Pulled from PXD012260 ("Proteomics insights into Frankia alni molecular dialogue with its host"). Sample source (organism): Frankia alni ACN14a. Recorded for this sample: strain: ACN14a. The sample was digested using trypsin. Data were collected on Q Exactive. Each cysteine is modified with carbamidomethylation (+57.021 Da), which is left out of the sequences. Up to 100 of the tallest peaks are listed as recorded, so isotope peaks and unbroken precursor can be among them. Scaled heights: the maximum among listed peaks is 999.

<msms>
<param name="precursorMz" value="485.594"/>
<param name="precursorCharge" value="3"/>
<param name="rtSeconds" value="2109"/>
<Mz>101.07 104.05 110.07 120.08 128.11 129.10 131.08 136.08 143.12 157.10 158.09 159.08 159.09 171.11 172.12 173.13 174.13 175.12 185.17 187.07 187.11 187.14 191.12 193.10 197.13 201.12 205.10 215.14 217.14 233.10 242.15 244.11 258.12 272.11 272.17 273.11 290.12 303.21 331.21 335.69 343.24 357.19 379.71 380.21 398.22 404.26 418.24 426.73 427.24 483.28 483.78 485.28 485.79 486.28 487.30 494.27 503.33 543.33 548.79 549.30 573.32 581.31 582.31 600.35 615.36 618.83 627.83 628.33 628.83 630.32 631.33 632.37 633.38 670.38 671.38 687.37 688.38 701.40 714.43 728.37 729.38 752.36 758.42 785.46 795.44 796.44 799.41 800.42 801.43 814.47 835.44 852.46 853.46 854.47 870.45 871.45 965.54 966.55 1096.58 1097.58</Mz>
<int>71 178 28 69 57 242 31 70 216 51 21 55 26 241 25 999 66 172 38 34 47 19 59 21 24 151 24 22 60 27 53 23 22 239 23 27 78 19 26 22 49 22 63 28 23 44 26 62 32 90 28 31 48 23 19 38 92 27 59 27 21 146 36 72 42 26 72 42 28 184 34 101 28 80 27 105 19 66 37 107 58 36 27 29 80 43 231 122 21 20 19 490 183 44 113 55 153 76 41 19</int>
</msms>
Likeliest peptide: TVGTMLGYEVTKR
How sure: secure, 99%
Other contenders: nothing close
Monoisotopic mass: 1453.7599 Da
Bonds covered: 10 of 12
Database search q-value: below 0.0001
Source protein: Glutamate synthase, large subunit (gltB, Q0RFY3)
Species: Frankia alni
Stretches of unproven order: T1-V2, G3-T4
Peak identities: 173.13: a2; 852.46: y7; 129.10: int. VG-CO; 272.11: int. GTM-H2O; 853.46: y7 M+1; 104.05: immonium M; 175.12: y1; 965.54: y8; 201.12: b2; 632.37: y5; 503.33: y4; 483.28: y8++; 795.44: y6; 290.12: int. GTM; 966.55: y8 M+1; 627.83: y11++; 136.08: immonium Y; 174.13: a2 M+1; 426.73: y7++; 548.79: y9++; 159.08: int. GT; 157.10: int. VG; 854.47: y7 M+2; 404.26: y3; 796.44: y6 M+1; 628.33: y11++ M+1; 1096.58: y9; 427.24: y7++ M+1; 131.08: int. GT-CO; 628.83: y11++ M+2; 483.78: y8++ M+1; 633.38: y5 M+1; 233.10: int. TM; 273.11: int. GTM-H2O M+1; 549.30: y9++ M+1; 618.83: y11-H2O++; 205.10: int. TM-CO; 398.22: y6++; 158.09: y1-NH3; 1097.58: y9 M+1; 303.21: y2
Further peaks fit a co-eluting peptide: VAAFSYGVR, 2+, precursor 485.26. Ions: 171.11: b2; 242.15: b3; 331.21: y3; 494.27: y4; 581.31: y5; 728.37: y6; 799.41: y7; 870.45: y8